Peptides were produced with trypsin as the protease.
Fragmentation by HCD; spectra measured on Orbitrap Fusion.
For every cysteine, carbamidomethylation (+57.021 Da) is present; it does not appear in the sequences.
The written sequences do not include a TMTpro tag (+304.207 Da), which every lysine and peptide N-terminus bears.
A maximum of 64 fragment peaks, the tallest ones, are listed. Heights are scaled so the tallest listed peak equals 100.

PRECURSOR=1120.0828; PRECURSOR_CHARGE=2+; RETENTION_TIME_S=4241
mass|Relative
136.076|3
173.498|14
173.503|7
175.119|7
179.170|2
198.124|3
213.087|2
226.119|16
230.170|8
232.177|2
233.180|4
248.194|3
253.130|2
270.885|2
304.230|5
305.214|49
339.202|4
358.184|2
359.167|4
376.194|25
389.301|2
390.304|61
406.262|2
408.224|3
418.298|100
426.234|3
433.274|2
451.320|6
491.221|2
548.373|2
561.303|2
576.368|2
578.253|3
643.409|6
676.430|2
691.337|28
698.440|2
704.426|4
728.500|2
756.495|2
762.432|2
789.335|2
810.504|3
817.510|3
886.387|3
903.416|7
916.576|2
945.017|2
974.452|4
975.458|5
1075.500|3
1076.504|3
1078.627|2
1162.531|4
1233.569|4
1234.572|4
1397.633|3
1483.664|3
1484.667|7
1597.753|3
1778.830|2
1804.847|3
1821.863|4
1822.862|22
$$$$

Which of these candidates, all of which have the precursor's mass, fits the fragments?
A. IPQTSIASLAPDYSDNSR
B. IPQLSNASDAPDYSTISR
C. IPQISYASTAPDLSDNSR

The peptide is IPQISYASTAPDLSDNSR (C).

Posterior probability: 99%
Peak annotations: y1 at 175.12, y3 at 376.19, y4 at 491.22, y5 at 578.25, y6 at 691.34, y8 at 903.42, y9 at 974.45, y10 at 1075.50, y11 at 1162.53, y12 at 1233.57, y14 at 1483.66, y17 at 1821.86, b1 at 418.30, b3 at 643.41, b4 at 756.50, y3-18 at 358.18, y3-17 at 359.17, y7-17 at 789.34, y8-17 at 886.39, y17-17 at 1804.85, a1 at 390.30, a4 at 728.50, int(PQ-28) at 198.12, int(PD) at 213.09, int(PQ) at 226.12, int(PQI) at 339.20, int(PQIS) at 426.23, immonium Y at 136.08, cleaved tag at 305.21, y10+i at 1076.50, y12+i at 1234.57